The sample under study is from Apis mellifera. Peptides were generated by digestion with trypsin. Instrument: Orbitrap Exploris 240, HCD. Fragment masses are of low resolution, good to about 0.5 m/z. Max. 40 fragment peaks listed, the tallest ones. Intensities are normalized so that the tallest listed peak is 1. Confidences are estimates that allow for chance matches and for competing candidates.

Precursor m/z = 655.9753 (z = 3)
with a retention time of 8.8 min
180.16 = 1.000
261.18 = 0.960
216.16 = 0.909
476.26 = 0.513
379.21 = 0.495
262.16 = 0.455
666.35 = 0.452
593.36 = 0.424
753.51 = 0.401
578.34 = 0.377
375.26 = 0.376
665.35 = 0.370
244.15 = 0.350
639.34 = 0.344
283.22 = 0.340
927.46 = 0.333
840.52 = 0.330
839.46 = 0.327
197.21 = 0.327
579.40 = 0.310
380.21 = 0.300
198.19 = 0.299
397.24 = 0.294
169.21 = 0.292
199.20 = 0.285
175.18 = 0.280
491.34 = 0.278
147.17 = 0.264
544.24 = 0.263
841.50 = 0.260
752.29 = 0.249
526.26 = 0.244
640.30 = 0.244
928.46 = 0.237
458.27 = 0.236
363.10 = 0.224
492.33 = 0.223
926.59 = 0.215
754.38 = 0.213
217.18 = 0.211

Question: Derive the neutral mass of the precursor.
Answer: A neutral mass of 1964.904 Da follows from (m/z − 1.00728) × 3.

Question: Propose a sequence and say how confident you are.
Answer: VPTASSPANTNSSSSSATGSR, probability 0.99

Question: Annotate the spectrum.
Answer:
175.18	y1 +R
262.16	y2 +S
491.34	y5 +ATG
578.34	y6 +S
665.35	y7 +S
752.29	y8 +S
839.46	y9 +S
197.21	b2 +VP
526.26	b6-NH3
169.21	a2
926.59	b10 or y10

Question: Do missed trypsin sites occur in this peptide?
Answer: None present.

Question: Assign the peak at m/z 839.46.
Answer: The ion observed at m/z 839.46 is y9. It represents the last 9 residues (SSSSATGSR), charge 1+.

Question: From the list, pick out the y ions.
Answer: y1, y2, y5, y6, y7, y8 and y9.